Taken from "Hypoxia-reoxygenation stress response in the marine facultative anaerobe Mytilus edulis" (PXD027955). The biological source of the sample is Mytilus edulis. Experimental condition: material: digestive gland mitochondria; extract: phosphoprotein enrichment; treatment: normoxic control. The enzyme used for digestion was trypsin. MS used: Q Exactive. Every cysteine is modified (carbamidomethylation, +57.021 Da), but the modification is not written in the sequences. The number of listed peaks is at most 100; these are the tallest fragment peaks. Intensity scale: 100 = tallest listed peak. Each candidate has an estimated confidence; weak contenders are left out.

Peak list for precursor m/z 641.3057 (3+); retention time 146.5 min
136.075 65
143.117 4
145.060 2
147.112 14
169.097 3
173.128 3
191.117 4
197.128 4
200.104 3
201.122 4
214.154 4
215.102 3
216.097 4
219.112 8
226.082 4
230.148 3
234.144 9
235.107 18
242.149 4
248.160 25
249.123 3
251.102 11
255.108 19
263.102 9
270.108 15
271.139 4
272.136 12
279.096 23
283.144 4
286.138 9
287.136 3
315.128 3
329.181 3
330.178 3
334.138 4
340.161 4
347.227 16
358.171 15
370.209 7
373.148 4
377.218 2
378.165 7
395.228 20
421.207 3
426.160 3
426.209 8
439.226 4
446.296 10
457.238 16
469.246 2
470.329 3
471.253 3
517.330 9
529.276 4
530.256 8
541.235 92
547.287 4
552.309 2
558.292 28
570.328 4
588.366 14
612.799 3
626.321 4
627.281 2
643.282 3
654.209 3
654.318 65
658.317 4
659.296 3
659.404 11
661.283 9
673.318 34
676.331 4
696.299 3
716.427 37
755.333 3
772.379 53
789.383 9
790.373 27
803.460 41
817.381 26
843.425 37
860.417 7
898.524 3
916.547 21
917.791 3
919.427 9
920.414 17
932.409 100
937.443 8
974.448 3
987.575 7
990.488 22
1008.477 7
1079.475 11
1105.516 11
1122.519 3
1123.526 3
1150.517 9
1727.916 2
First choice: DRPGDLYDFAVDYFTK [high, 99%]
PTMs: none; Monoisotopic mass: 1920.8894 Da; Precursor error: +3.1 ppm; Cleavages seen: 13 of 15; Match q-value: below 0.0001; Source protein: PRKAR (MEDL_40463, A0A8S3T1H3); Protein positions: 23-38; Observed mass: 1920.895 Da
Peaks accounted for: 136.075 Imm-Y; 147.112 y1; 191.117 int FA-CO; 215.102 int VD; 219.112 int FA; 230.148 y2-H2O; 235.107 int DF-CO; 248.160 y2; 249.123 int FT; 251.102 int YD-CO; 255.108 b2-NH3; 263.102 int DF; 270.108 int PGD; 271.139 y4-NH3++; 272.136 b2; 279.096 int YD; 286.138 int GDL; 334.138 int DFA; 377.218 y3-H2O; 378.165 int VDY; 395.228 y3; 426.209 b4; 541.235 b5; 558.292 y4; 626.321 a6; 654.318 b6; 661.283 int PGDLYD; 673.318 y5; 755.333 b13-H2O++; 772.379 y6; 789.383 a7; 817.381 b7; 843.425 y7; 932.409 b8; 990.488 y8; 1079.475 b9; 1105.516 y9; 1122.519 a10; 1123.526 a10 iso1; 1150.517 b10